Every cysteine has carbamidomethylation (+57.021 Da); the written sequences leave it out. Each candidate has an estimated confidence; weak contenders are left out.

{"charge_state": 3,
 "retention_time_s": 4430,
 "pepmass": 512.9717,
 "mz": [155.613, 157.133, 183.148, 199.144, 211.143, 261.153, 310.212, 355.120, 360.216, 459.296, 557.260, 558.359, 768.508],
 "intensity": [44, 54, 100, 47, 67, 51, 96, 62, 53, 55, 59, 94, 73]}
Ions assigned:
| m/z | ion |
|---|---|
| 310.212 | int LVP |
| 558.359 | y5 |
| 768.508 | y7 |
| 557.260 | b5 |
| 459.296 | y4 |
| 157.133 | a2 |
| 261.153 | y2 |
| 199.144 | int VV |
Leading candidate: ALEQDLVPIVVVNK
Reliability: good
Mods: none; Molecular formula: C70H121N17O21; Calculated mass: 1535.8923 Da; Mass error: +0.6 ppm; Share of listed intensity explained: 62%; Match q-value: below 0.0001; Protein's organism: Streptococcus pneumoniae; Neutral mass: 1535.893 Da; Residues whose order the peaks leave open: A1-D5, L6-V7, P8-I9, N13-K14

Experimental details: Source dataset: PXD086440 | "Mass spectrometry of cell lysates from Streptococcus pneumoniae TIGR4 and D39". The study covers Streptococcus pneumoniae TIGR4 and Streptococcus pneumoniae D39. Digestion: trypsin. Run on Q Exactive HF.